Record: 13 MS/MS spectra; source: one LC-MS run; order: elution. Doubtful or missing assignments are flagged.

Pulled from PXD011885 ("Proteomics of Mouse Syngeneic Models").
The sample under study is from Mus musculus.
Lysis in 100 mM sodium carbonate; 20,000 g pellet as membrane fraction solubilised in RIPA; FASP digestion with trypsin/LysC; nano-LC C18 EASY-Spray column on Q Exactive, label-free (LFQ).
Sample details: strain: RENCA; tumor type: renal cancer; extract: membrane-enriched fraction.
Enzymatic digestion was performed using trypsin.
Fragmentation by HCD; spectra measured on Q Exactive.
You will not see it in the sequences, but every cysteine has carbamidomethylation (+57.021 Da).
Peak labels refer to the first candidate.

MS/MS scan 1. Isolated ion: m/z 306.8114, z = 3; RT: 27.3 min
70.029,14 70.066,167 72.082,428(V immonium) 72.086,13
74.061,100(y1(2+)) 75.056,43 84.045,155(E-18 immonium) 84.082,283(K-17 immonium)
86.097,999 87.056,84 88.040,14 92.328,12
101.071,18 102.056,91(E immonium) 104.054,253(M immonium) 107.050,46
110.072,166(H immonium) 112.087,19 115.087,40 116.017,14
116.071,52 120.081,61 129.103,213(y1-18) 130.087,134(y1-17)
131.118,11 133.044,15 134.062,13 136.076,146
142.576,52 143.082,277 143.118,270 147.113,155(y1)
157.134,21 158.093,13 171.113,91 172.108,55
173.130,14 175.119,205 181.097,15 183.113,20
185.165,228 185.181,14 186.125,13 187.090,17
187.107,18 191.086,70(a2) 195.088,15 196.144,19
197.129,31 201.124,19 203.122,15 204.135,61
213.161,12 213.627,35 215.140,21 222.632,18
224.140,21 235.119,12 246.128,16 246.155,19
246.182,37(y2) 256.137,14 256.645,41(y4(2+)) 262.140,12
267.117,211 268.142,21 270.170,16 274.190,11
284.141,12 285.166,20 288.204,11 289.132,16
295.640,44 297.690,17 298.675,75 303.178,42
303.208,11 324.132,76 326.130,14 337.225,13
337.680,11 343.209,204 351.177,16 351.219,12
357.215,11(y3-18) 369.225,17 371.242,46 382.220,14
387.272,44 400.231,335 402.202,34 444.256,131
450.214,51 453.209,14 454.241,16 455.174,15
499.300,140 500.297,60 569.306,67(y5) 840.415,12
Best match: SMMGHEVK
Estimated probability: 0.90
Error: +2.7 ppm; Organism: Mus musculus

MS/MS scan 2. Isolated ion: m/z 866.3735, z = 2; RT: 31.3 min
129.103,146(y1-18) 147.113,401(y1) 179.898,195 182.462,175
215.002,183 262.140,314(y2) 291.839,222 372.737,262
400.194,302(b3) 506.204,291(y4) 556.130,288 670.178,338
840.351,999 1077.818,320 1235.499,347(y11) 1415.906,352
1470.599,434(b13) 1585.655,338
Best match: RENPPVEDSSDEDDK
Estimated probability: 0.90
Error: +5.4 ppm; Organism: Mus musculus

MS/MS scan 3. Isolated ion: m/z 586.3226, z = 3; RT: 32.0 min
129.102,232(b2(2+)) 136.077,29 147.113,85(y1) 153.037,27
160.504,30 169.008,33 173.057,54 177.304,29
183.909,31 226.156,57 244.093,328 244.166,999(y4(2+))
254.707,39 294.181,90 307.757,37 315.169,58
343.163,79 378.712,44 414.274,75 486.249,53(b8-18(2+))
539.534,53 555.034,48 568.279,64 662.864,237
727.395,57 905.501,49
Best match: KKDPIEMFHSGQLVK
Estimated probability: 0.40
Alternatives: KPDGKMRGFAFVQFK isolated at M+1 0.20
Different peptides fit this precursor.

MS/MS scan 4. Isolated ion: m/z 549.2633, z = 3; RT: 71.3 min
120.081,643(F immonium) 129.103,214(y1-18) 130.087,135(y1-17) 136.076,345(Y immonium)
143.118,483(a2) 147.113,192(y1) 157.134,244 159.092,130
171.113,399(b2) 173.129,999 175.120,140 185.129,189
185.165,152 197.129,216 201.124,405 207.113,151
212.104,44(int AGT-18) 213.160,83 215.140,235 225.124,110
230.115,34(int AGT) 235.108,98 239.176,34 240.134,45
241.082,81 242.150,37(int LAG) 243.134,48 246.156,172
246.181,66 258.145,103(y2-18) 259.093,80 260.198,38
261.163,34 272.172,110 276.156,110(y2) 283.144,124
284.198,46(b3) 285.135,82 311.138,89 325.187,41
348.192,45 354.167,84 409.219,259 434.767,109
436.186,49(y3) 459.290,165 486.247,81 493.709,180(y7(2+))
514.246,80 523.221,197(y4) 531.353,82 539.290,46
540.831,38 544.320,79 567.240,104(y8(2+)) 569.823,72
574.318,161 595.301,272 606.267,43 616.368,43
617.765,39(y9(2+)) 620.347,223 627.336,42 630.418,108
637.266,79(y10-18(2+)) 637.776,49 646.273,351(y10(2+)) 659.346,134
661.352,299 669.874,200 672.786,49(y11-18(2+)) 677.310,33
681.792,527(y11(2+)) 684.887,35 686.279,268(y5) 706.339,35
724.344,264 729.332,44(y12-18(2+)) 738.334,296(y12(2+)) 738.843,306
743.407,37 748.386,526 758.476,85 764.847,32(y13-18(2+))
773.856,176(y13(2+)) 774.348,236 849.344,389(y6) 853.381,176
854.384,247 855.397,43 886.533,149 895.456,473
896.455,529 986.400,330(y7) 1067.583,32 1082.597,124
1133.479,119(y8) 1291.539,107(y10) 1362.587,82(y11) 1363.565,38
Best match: VALAGTFHYYSCEK
Estimated probability: 0.99
Error: +4.5 ppm; Organism: Mus musculus

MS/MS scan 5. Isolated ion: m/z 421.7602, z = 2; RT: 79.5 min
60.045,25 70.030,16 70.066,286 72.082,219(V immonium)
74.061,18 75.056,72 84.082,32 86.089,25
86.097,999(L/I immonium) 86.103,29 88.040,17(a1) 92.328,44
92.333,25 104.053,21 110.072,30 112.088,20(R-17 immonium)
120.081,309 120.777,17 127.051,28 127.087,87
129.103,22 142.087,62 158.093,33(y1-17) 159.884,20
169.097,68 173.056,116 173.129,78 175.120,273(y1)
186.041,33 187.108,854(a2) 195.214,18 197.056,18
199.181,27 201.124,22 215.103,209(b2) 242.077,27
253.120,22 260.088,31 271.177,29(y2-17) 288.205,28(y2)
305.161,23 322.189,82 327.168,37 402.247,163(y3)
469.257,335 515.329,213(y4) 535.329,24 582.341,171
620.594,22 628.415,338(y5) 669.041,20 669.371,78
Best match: DVLLNLR
Estimated probability: 0.98
Error: +4.4 ppm; Organism: Mus musculus

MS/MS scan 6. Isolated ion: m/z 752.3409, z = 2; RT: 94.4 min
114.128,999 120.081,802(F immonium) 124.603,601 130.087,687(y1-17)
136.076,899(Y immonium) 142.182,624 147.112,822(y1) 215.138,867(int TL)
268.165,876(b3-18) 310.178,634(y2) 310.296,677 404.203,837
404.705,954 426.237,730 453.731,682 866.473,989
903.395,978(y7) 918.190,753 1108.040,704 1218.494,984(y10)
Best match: ATLDAEEMADFYK
Estimated probability: 0.90
Error: +4.9 ppm; Organism: Mus musculus

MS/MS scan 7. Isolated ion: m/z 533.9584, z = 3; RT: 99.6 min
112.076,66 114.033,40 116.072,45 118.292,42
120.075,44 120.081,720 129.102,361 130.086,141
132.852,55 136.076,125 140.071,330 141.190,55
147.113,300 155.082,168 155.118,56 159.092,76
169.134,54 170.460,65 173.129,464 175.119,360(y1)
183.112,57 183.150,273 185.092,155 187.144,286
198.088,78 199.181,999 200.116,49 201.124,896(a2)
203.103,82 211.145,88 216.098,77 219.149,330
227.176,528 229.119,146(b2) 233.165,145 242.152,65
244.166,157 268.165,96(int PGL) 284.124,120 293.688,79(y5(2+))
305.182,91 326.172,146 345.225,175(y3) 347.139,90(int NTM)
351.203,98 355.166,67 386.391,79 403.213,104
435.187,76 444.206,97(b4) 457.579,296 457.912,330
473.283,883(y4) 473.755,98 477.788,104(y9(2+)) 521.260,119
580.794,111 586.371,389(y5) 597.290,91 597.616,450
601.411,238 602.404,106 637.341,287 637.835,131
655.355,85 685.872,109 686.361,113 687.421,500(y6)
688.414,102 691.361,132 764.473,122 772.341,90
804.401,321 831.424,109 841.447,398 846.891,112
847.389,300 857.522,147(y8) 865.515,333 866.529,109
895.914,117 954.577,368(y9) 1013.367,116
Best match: DLNTMAPGLTIQAVR
Estimated probability: 0.99
Error: +5.2 ppm; Organism: Mus musculus

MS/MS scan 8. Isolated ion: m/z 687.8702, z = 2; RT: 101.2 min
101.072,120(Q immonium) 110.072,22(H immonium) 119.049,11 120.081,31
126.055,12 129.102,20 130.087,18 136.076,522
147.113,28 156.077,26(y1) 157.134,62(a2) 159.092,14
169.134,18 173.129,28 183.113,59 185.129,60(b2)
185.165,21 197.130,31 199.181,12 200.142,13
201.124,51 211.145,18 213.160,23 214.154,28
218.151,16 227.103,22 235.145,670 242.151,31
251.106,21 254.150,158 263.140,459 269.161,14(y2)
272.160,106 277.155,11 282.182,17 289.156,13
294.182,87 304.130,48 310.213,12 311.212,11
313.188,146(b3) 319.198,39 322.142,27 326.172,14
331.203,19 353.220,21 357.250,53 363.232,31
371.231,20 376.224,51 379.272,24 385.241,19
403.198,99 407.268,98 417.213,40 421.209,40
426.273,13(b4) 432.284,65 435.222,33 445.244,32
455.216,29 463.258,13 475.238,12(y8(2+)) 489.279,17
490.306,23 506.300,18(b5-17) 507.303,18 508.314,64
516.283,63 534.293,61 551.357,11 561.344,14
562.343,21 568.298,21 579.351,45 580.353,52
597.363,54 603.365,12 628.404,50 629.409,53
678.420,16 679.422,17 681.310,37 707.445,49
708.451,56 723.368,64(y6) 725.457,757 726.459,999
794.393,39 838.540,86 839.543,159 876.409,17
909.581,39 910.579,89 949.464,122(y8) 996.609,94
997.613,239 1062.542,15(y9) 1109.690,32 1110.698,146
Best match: ALQLPEPDLEIH
Estimated probability: 0.90
Error: +4.9 ppm; Organism: Mus musculus
Probably mixed in: YVISAIPPVLTAK (2+, m/z 686.42): 147.11 is y1 | 218.15 is y2 | 263.14 is b2 | 319.20 is y3 | 376.22 is b3 | 432.28 is y4 | 463.26 is b4 | 534.29 is b5 | 628.40 is y6 | 725.46 is y7 | 838.54 is y8 | 909.58 is y9 | 996.61 is y10 | 1109.69 is y11

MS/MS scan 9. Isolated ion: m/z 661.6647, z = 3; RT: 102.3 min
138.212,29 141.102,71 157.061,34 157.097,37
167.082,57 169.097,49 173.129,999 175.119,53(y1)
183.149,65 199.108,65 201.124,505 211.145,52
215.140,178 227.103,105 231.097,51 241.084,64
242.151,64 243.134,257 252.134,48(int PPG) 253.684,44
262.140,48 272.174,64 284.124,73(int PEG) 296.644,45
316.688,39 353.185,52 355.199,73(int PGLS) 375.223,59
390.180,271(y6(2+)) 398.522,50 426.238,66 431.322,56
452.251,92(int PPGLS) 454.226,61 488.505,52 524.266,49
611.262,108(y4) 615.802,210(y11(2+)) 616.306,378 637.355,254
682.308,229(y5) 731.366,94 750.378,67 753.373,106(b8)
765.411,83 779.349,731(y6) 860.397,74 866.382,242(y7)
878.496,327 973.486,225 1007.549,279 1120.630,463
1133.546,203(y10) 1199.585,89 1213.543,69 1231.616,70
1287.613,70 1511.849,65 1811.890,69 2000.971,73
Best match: ADLPEGVAPPGLSPAEFCR
Estimated probability: 0.90
Error: +7.8 ppm

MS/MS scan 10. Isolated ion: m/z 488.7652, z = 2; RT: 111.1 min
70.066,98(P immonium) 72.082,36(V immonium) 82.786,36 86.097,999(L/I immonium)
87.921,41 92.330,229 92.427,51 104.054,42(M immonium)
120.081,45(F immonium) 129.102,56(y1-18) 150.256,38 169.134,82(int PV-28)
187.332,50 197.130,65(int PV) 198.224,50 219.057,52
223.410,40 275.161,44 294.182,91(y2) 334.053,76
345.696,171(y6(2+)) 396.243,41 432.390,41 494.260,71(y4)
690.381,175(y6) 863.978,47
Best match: (+42.01)-MIPVAEFK
Estimated probability: 0.90
Error: +6.0 ppm; Organism: Mus musculus

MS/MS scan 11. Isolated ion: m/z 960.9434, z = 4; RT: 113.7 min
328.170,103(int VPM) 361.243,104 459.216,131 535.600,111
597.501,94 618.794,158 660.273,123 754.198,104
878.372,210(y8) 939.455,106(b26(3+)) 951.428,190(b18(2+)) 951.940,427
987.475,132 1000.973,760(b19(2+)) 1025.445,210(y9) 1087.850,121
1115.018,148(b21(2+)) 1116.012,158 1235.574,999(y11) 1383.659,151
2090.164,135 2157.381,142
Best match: AFITHSGSHGIYEGICNGVPMVMM(+15.99)PLFGDQMDNAK
Estimated probability: 0.30
Alternatives: AFITHSGSHGIYEGICNGVPMVM(+15.99)MPLFGDQMDNAK 0.25
Localization is not certain.

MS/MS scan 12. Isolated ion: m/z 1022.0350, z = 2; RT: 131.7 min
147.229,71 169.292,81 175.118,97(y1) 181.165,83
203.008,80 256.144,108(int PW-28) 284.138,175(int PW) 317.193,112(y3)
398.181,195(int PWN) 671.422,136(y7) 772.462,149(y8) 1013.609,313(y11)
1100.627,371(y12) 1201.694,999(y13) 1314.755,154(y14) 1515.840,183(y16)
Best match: EDPWNSITSGALTGAILAAR
Estimated probability: 0.90
Error: +6.0 ppm; Organism: Mus musculus

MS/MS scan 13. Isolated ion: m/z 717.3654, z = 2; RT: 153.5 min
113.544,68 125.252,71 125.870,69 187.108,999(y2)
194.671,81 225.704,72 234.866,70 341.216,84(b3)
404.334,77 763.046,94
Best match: NLLSLFEDSLDPA
Estimated probability: 0.60